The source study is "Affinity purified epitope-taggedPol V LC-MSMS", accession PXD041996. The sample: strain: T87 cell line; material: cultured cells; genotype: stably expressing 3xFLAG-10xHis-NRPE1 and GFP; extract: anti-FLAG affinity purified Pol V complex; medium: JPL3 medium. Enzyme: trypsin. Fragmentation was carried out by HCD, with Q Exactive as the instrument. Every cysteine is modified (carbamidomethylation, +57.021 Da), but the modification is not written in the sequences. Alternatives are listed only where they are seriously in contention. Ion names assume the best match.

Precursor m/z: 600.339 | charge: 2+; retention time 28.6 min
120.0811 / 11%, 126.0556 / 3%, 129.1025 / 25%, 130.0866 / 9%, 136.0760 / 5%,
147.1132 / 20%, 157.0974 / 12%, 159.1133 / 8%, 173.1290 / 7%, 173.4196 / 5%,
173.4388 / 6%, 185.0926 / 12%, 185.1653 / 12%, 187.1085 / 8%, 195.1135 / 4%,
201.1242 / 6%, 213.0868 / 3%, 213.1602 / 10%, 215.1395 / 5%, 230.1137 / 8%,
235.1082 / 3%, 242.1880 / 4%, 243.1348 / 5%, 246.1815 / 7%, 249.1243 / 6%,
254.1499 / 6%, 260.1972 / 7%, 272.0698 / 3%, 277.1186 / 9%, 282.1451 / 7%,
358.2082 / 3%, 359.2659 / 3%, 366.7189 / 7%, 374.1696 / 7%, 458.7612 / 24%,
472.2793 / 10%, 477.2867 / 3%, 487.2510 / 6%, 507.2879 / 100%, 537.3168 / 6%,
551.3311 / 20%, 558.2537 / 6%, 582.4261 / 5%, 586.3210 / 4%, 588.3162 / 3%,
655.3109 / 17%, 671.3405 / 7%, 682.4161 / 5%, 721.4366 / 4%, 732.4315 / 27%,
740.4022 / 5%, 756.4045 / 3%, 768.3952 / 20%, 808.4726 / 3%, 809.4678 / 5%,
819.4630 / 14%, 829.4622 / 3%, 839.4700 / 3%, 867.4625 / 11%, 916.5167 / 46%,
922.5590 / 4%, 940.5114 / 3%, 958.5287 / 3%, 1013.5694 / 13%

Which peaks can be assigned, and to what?
  507.2879 y9²⁺
  916.5167 y8
  732.4315 y6
  129.1025 y1-H2O
  458.7612 y8²⁺
  147.1132 y1
  655.3109 internal PPSPFE
  819.4630 y7
  1013.5694 y9
  157.0974 internal SP-CO
  185.0926 internal SP
  185.1653 internal IV-CO
  120.0811 immonium F
  213.1602 internal IV
  277.1186 internal FE
  130.0866 y1-NH3
  159.1133 a2
  187.1085 b2
  374.1696 internal PFE
  246.1815 y2
  366.7189 y6²⁺
  282.1451 internal SPP
  671.3405 internal PSPFEI
  558.2537 internal PSPFE
  249.1243 internal FE-CO
  243.1348 internal EI
  215.1395 internal EI-CO
  195.1135 internal PP
  586.3210 internal PFEIV
  358.2082 y6-NH3²⁺
  359.2659 y3

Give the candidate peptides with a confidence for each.
VSPPSPFEIVK
Certainty: 99%
Another precursor seems to contribute: KIEFPLPDIK/2 at m/z 600.36, with b2 242.1880, y2 260.1972, y4 472.2793, y6 682.4161, b8 940.5114, y8 958.5287